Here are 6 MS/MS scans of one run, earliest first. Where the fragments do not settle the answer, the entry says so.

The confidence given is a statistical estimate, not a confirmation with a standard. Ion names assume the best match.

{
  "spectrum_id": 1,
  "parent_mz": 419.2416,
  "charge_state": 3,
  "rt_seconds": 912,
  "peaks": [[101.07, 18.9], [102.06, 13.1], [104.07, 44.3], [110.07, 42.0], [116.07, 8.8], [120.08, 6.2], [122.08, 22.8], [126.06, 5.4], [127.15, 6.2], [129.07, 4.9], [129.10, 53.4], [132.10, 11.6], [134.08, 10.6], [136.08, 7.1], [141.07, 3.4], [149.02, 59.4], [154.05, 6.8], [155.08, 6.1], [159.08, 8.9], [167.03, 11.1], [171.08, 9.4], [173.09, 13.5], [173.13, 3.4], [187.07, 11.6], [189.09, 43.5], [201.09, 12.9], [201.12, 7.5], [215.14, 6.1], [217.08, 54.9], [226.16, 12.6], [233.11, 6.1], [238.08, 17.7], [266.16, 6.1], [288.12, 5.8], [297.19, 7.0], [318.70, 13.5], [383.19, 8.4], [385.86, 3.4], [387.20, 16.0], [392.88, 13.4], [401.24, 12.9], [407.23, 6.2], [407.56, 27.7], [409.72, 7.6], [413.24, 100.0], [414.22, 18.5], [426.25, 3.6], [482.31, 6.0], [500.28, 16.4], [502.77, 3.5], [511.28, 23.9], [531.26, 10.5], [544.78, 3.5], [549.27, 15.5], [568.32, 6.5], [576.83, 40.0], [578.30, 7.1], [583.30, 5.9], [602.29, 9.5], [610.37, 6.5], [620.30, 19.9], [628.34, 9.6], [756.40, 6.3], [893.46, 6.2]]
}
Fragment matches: none
Ranked matches: unassigned

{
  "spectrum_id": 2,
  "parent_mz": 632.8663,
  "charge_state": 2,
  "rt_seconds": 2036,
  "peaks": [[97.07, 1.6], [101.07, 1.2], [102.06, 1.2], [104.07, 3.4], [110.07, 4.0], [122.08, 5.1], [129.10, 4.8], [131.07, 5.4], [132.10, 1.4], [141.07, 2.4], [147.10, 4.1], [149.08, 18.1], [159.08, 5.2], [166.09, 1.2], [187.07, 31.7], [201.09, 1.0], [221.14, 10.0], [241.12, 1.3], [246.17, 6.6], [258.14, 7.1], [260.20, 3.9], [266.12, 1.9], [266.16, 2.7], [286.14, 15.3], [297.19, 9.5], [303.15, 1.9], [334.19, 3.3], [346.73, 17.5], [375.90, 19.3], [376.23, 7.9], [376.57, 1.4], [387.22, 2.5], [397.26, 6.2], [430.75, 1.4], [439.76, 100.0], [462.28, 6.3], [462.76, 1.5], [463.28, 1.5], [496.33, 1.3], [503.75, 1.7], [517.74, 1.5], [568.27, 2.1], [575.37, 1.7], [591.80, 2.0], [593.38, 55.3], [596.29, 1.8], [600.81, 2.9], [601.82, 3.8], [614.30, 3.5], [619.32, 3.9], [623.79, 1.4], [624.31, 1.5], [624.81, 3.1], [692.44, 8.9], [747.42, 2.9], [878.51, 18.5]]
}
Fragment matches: none
Ranked matches: no peptide assigned

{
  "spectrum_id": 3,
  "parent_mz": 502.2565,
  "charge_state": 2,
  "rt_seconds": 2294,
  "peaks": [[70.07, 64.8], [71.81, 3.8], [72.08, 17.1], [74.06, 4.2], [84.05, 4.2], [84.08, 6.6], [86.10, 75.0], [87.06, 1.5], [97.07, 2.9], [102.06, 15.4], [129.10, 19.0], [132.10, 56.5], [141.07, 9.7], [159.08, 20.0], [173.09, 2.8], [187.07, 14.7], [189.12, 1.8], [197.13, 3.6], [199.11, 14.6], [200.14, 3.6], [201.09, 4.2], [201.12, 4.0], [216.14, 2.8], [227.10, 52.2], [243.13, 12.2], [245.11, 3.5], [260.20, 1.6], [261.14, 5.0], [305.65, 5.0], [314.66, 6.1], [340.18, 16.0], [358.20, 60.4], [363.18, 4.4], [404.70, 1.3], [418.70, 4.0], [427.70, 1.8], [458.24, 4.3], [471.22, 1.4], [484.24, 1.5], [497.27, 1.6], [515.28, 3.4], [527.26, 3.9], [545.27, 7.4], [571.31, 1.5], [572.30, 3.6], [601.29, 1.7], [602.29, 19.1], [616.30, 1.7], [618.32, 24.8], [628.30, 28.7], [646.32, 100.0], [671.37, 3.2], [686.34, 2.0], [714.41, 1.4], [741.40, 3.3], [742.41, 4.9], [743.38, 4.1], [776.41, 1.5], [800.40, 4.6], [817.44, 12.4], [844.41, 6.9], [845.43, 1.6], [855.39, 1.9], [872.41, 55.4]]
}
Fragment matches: 132.10 y1; 261.14 y2; 358.20 y3; 458.24 b4; 545.27 b5; 646.32 b6; 743.38 b7; 872.41 b8; 243.13 y2-H2O; 340.18 y3-H2O; 527.26 b5-H2O; 628.30 b6-H2O; 314.66 b6-H2O²⁺; 363.18 b7-H2O²⁺; 855.39 b8-NH3; 427.70 b8-H2O²⁺; 618.32 a6; 844.41 a8; 173.09 internal AT; 199.11 internal TP; 201.09 internal EA; 227.10 internal PE; 70.07 imm. P; 74.06 imm. T; 84.05 imm. E-H2O; 86.10 imm. L/I; 102.06 imm. E
Ranked matches: {"REATSTPEI": "highly likely, 95%"}
Mods: none

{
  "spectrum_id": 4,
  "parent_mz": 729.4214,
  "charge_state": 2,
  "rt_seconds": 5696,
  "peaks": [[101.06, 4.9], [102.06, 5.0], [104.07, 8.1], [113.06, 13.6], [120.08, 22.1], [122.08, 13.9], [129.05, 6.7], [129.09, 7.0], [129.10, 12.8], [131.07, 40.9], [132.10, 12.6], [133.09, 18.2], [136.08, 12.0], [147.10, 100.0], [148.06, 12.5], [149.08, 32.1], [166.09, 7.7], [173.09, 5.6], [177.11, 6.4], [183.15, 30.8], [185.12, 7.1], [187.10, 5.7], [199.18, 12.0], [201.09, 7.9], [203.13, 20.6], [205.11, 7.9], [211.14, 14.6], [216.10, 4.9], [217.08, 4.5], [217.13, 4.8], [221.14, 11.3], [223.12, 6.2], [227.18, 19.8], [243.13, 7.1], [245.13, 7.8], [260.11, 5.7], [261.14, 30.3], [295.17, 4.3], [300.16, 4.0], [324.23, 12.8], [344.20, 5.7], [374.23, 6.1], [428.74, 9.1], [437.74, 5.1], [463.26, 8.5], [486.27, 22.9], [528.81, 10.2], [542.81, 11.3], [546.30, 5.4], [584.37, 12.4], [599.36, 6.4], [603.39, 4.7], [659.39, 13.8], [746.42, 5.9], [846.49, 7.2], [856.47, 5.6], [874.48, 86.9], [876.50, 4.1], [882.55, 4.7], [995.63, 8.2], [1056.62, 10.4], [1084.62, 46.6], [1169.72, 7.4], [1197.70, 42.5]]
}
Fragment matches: 148.06 y1; 261.14 y2; 374.23 y3; 584.37 y5; 546.30 b4; 659.39 b5; 746.42 b6; 874.48 b7; 437.74 b7²⁺; 486.27 b8²⁺; 1084.62 b9; 542.81 b9²⁺; 1197.70 b10; 599.36 b10²⁺; 243.13 y2-H2O; 856.47 b7-H2O; 428.74 b7-H2O²⁺; 846.49 a7; 1056.62 a9; 324.23 internal PIL; 102.06 imm. E; 120.08 imm. F
Ranked matches: {"REIFLSQPILLE": "almost certain, 98%"}
Mods: none

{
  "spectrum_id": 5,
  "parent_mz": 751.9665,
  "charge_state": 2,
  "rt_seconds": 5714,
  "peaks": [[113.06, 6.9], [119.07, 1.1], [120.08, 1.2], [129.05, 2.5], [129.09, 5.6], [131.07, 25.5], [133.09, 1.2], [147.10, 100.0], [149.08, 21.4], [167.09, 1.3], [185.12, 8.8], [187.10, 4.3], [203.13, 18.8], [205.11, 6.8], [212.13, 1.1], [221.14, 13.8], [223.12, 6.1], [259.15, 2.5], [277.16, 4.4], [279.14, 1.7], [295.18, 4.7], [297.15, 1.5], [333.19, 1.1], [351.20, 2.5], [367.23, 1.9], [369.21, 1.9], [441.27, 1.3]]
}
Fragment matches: none
Ranked matches: not identified

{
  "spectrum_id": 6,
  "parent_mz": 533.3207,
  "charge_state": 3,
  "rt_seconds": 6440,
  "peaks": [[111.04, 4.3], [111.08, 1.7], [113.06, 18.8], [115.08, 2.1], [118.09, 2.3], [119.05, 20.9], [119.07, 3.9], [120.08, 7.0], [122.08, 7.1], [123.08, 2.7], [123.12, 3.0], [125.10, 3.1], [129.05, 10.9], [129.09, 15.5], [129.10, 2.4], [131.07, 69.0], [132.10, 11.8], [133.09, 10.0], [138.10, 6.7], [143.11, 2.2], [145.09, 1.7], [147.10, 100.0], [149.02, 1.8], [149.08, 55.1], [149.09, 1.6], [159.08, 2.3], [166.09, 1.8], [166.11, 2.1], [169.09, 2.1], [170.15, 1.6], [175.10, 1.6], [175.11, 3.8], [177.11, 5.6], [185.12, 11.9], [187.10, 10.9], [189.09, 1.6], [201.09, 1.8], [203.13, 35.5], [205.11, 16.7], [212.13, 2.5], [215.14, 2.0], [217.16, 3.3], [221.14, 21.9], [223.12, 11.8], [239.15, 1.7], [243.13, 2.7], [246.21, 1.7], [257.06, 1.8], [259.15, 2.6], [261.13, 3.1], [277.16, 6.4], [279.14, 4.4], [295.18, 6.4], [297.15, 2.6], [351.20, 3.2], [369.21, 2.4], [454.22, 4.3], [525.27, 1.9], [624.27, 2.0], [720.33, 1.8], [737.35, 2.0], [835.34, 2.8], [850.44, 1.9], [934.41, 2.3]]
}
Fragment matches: none
Ranked matches: not identified

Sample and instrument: Sample organism: Homo sapiens. Conditions of this sample: strain: HMy2.C1R transfected with HLA-B*40:02; material: B lymphoblastoid cells; extract: HLA class I-bound peptides (W6/32 immunoaffinity, acid elution). No protease digestion was performed before the peptides were measured. Instrument and fragmentation method: Q Exactive, HCD.